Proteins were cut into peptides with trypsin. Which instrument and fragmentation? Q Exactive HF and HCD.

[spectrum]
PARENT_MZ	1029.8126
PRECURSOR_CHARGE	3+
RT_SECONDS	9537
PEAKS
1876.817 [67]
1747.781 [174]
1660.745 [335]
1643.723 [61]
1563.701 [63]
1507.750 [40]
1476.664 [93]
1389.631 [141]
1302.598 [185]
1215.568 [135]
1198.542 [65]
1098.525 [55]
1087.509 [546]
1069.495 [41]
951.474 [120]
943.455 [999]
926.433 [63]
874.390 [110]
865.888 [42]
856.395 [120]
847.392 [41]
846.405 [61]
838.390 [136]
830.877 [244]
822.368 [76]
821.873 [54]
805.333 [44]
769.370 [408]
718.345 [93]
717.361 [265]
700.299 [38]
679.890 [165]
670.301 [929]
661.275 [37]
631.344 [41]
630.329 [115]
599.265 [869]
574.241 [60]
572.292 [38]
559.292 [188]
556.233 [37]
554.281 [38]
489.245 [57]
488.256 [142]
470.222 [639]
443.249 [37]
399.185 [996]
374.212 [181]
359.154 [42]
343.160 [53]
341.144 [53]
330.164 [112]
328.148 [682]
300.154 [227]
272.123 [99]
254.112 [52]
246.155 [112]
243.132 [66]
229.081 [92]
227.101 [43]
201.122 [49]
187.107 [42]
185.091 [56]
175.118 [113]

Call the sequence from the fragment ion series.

With m/z 1029.8126 and charge 3+, the precursor has a neutral mass of 3086.416 Da.

y-ion ladder, read starting at the C-terminus, from H2O plus a proton (19.018):
y1 175.118: +156.100 = R
y2 246.155: +71.037 = A
y? 374.212: +128.057 = possibly Q, or A + G (order not shown)
y? 488.256: +114.044 = N
y? 559.292: +71.036 = A
y? 630.329: +71.037 = A
y? 717.361: +87.032 = S
y? 846.405: +129.044 = E
y? 943.455: +97.050 = P
y? 1087.509: +144.054 = possibly G + S (order not shown)
y? 1215.568: +128.059 = Q
y? 1302.598: +87.030 = S
y? 1389.631: +87.033 = S
y? 1476.664: +87.033 = S
y? 1563.701: +87.037 = S
y? 1660.745: +97.044 = P
y? 1747.781: +87.036 = S
y? 1876.817: +129.036 = E
Final y -> MH+: 1210.61 = residues left unassigned

From a start of one proton (1.007), the b ions read from the N-terminal end:
b2 229.081: +228.074 = possibly M + P, or N + N (order not shown)
b3 328.148: +99.067 = V
b4 399.185: +71.037 = A
b5 470.222: +71.037 = A
b6 599.265: +129.043 = E
b7 670.301: +71.036 = A
b8 769.370: +99.069 = V
b9 856.395: +87.025 = S
b11 1098.525: +242.130 = possibly E + L/I, or K + N (order not shown)

Joining the ladders at b 1098.525 and y 1876.817: 113.09 = L/I

What the steps support is [228.074]VAAEAVS[242.130]LESPSSSSQ[144.054]PESAAN[128.057]AR; they leave the rest open. Any L could be I.

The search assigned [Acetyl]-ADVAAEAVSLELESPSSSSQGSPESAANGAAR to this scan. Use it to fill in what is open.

228.074 Da is [Acetyl]-AD, whose residues add up to 228.075.
242.130 Da is LE, whose residues add up to 242.127.
144.054 Da is GS, whose residues add up to 144.053.
128.057 Da is GA, whose residues add up to 128.059.
Peptide mass: 3086.428 Da (calculated).

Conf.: secure, 99%
Annotation: 175.118 y1, 185.091 internal SP, 187.107 internal VS, 201.122 internal SL, 227.101 internal PE, 229.081 b2, 243.132 internal LE, 246.155 y2, 254.112 internal AAE-H2O, 272.123 internal AAE, 300.154 a3, 328.148 b3, 330.164 internal SLE, 343.160 internal AAEA, 359.154 internal SPSS, 374.212 y4, 399.185 b4, 443.249 internal SLEL, 470.222 b5, 488.256 y5, 559.292 y6, 574.241 internal PSSSSQ, 599.265 b6, 630.329 y7, 670.301 b7, 717.361 y8, 769.370 b8, 821.873 y18-H2O++, 822.368 y18-NH3++, 830.877 y18++, 838.390 b9-H2O, 846.405 y9, 856.395 b9, 874.390 y19++, 926.433 y10-NH3, 943.455 y10, 951.474 b10-H2O, 1069.495 y12-H2O, 1087.509 y12, 1098.525 b11, 1198.542 y13-NH3, 1215.568 y13, 1302.598 y14, 1389.631 y15, 1476.664 y16, 1563.701 y17, 1643.723 y18-NH3, 1660.745 y18, 1747.781 y19, 1876.817 y20